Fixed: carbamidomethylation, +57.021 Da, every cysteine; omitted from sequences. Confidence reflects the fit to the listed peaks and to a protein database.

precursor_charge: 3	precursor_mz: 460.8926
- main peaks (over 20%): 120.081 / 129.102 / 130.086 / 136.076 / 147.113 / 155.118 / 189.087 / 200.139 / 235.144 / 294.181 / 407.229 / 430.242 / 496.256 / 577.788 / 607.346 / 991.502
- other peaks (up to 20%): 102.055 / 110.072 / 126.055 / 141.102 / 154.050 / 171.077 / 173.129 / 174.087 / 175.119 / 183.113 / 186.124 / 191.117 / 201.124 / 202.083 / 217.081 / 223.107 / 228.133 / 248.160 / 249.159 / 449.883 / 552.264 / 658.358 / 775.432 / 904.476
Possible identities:
1. SEGKQDALEEFK: good
Chemical formula: C59H93N15O23 | Monoisotopic mass: 1379.6569 Da | Explained intensity: 28% | Bond coverage: 4 of 11 | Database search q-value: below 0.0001 | Order taken from the database: S1-E2, G3-L8
Peak labels:
147.113  y1
294.181  y2
552.264  y4
217.081  b2
129.102  y1-H2O
130.086  y1-NH3
189.087  a2
102.055  immonium E
120.081  immonium F

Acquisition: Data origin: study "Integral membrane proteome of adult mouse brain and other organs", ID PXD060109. Organism(s): Mus musculus. Sample conditions: genotype: wild type; material: lung; extract: integral membrane fraction (carbonate-extracted); time: adult. The protein sample was treated with trypsin for digestion.